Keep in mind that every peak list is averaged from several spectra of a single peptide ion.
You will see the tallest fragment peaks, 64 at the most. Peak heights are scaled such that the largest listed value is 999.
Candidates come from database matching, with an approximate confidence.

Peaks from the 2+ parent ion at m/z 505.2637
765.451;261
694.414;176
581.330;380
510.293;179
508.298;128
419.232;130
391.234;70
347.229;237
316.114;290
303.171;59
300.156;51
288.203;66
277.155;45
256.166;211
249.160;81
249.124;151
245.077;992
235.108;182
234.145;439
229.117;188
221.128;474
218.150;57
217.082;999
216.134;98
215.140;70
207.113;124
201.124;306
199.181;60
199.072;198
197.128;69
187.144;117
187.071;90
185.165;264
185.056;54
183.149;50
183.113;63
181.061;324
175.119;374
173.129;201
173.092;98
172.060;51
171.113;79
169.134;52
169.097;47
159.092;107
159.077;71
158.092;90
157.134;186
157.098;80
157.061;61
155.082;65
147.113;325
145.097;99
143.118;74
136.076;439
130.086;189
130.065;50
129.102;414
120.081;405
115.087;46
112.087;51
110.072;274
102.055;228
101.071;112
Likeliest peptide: DEAIAYLSK
Assignment confidence: secure
Modifications: none; Matched intensity: 58%; Backbone bonds with an ion: 7 of 8; Protein's organism: Escherichia coli; Stretches of unproven order: D1-E2
Peak identities: a2 (217.08); b2 (245.08); imm(Y) (136.08); y2 (234.15); y1-H2O (129.10); y5 (581.33); y1 (147.11); internal-LS (201.12); b3 (316.11); y7 (765.45); y3 (347.23); imm(E) (102.06); internal-AIA (256.17); internal-LS-CO (173.13); y1-NH3 (130.09); internal-AY (235.11); y4 (510.29); y6 (694.41); internal-AIAY (419.23); internal-AY-CO (207.11); y2-H2O (216.13); internal-YL-CO (249.16); internal-LS-H2O (183.11); internal-YL (277.16)

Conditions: The sample was taken from Escherichia coli. The fragments were produced by HCD.